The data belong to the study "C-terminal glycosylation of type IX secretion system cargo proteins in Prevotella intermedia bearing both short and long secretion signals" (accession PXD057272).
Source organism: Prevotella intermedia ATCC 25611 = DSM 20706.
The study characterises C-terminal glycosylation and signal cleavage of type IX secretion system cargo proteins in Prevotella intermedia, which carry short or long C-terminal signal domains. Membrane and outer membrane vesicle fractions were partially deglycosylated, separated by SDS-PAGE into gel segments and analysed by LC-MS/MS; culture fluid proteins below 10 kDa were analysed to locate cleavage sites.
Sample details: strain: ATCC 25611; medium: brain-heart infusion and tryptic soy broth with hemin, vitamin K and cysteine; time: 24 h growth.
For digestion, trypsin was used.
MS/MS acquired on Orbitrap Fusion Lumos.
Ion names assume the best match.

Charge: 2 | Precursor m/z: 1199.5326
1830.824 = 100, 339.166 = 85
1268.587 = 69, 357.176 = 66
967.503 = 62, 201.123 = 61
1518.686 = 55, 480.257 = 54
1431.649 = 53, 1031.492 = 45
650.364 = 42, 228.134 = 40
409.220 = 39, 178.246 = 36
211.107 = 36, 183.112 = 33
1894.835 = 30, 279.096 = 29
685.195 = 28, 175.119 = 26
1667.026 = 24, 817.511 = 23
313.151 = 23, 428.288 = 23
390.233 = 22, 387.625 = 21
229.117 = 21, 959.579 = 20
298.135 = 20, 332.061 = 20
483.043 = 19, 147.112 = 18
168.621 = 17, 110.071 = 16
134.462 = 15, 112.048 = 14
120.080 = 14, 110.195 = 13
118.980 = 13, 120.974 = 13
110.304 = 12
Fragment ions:
| m/z | ion |
|---|---|
| 175.12 | y1+ |
| 409.22 | y3+ |
| 480.26 | y4+ |
| 650.36 | y6+ |
| 1031.49 | y9+ |
| 1894.84 | y17+ |
| 229.12 | b2+ |
| 357.18 | b3+ |
| 967.50 | y9-CH4SO+ |
| 1268.59 | y12-CH4SO+ |
| 1431.65 | y13-CH4SO+ |
| 1518.69 | y14-CH4SO+ |
| 1830.82 | y17-CH4SO+ |
| 211.11 | b2-H2O+ |
| 339.17 | b3-H2O+ |
| 201.12 | a2+ |
| 313.15 | PNT internal |
| 120.08 | immonium F |
Interpretation: EVQFPNTSYGEDYAM(+15.99)GLAFSR
Estimated probability: 90%
Could also be: none in contention
Precursor error: -3.2 ppm; Matched intensity: 64%; Bonds covered: 8 of 20; Order not shown by the fragments: E1-V2, P5-D12, Y13-M15, G16-L17, F19-S20